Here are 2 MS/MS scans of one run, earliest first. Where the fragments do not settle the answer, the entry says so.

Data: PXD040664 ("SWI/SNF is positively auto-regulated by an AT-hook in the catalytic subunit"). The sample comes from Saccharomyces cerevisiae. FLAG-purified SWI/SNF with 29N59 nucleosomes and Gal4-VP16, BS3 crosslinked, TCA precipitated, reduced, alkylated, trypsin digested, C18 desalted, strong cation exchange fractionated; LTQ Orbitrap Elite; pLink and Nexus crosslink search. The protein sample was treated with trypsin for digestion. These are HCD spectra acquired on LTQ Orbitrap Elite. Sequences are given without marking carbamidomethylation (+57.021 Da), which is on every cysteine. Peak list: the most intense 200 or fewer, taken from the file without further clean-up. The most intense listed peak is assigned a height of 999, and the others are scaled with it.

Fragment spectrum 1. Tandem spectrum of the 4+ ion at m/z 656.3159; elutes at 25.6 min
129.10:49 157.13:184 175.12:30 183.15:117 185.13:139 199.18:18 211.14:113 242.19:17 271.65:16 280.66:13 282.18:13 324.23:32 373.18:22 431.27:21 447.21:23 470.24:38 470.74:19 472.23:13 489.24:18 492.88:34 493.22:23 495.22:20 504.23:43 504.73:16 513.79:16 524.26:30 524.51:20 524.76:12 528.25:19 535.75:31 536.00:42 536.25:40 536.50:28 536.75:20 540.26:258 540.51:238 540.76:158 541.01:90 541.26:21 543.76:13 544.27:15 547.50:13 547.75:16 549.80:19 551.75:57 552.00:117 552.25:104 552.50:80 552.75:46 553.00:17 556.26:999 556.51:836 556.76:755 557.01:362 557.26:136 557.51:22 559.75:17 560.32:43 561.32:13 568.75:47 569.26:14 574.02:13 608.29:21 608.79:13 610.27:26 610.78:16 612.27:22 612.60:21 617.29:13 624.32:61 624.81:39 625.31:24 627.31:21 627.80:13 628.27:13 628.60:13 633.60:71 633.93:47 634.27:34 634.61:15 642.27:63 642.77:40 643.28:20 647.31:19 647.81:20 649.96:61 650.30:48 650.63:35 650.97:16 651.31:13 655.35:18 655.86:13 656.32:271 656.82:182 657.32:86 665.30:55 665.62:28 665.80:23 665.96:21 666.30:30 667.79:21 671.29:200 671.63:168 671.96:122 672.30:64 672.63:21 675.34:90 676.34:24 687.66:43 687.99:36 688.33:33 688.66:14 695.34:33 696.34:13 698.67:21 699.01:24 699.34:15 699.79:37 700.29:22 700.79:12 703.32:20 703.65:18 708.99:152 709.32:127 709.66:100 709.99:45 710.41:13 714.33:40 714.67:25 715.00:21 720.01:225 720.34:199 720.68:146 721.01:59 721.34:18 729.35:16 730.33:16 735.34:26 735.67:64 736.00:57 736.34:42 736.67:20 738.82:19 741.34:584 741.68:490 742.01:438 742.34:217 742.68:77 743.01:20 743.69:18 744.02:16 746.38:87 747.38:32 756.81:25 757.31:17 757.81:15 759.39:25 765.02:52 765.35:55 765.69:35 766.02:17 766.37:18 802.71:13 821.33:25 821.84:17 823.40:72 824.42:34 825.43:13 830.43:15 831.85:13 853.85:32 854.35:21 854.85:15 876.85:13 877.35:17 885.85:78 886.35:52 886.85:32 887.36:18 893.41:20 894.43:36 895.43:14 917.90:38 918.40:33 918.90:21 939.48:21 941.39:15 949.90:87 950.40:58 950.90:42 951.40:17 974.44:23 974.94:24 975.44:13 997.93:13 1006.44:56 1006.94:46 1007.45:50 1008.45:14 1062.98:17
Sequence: no confident match

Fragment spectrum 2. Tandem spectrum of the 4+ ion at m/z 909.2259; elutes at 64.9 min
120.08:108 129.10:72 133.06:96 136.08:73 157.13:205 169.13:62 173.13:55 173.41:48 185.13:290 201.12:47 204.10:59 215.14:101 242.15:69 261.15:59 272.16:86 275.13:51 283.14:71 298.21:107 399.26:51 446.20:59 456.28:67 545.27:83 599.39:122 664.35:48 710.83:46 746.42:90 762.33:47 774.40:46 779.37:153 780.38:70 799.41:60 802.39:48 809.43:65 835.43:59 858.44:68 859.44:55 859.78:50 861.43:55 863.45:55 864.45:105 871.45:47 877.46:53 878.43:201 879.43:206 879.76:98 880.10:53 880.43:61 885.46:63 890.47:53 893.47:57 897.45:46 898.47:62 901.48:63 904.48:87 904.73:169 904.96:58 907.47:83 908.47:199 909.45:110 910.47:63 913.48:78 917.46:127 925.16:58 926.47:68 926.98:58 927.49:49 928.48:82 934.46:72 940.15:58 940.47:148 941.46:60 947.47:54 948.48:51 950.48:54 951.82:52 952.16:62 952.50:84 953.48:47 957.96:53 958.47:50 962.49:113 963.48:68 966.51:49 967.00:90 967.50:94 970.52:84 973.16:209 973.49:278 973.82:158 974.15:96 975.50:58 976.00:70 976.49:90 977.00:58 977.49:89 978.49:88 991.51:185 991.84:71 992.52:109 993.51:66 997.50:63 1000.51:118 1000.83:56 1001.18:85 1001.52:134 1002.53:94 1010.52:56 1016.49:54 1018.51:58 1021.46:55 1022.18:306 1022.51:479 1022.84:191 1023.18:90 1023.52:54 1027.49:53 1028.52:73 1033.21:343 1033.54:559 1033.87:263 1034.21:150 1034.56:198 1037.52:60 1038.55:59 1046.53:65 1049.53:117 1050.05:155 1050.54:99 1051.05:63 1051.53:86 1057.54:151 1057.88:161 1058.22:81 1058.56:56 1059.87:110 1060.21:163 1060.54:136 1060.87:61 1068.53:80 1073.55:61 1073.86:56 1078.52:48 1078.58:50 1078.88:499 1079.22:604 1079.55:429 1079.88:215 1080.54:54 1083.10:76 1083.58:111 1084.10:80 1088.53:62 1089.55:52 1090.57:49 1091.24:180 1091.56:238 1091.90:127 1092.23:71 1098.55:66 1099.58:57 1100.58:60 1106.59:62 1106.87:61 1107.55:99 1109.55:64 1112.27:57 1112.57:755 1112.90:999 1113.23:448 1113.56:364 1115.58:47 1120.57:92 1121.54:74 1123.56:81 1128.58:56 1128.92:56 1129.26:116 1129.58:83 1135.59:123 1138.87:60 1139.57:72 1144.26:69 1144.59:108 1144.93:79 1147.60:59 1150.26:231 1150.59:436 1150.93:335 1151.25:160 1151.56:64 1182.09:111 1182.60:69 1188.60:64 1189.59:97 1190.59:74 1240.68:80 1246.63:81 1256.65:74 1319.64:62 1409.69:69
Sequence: unidentified